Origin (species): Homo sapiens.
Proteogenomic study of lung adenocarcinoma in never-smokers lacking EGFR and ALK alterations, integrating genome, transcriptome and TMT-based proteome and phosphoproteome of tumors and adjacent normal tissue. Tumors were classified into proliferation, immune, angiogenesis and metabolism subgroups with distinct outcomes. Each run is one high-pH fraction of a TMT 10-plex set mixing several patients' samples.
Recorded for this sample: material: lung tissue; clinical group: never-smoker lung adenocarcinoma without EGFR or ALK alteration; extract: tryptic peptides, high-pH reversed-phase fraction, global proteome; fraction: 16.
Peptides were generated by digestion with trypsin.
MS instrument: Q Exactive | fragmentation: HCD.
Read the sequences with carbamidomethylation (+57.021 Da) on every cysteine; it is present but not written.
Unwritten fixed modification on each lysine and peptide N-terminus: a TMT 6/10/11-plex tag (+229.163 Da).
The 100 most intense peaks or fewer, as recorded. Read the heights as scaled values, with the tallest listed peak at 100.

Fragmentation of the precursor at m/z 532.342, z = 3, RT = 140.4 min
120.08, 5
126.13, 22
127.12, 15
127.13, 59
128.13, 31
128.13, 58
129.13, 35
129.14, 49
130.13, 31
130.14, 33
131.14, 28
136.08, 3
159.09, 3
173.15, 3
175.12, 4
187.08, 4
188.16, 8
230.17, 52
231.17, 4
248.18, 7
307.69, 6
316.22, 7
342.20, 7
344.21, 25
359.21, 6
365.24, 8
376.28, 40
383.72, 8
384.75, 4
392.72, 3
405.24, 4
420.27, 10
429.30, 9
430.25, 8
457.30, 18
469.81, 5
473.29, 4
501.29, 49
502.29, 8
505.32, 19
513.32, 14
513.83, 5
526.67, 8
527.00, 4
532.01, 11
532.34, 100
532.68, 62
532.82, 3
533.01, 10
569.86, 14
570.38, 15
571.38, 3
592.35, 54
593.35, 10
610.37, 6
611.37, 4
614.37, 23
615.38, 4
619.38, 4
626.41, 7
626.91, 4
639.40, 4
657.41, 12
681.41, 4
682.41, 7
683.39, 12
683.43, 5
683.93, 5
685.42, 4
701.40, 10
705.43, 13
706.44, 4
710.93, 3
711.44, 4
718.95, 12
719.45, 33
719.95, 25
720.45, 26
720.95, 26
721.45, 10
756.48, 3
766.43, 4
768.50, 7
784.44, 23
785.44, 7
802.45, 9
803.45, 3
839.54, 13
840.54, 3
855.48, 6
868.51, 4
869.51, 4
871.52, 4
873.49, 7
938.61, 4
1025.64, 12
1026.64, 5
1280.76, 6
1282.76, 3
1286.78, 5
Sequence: NLLEKYK - 95%
PTMs: only the fixed ones; Molecular formula: C66[13C]12H130N13[15N]3O18; Bonds covered: 4 of 6; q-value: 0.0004; Protein: Ribonucleases P/MRP protein subunit POP1 (POP1, Q99575); Neutral mass: 1594.004 Da
Peak assignments: 126.13 [reporter ion], 127.12 [reporter ion], 127.13 [reporter ion], 128.13 [reporter ion], 128.13 [reporter ion], 129.13 [reporter ion], 129.14 [reporter ion], 130.13 [reporter ion], 130.14 [reporter ion], 131.14 [reporter ion], 136.08 [imm Y], 230.17 [cleaved tag], 231.17 [cleaved tag iso1], 316.22 [a1], 344.21 [b1], 376.28 [y1], 429.30 [a2], 457.30 [b2], 513.32 [y4++], 513.83 [y4++ iso1], 526.67 [parent-NH3+++], 527.00 [parent-NH3+++ iso1], 532.34 [parent+++], 532.68 [parent+++ iso1], 533.01 [parent+++ iso2], 569.86 [y5++], 570.38 [b3], 571.38 [b3 iso1], 610.37 [b6++], 626.41 [y6++], 626.91 [y6++ iso1], 681.41 [b4-H2O], 1025.64 [y4], 1026.64 [y4 iso1]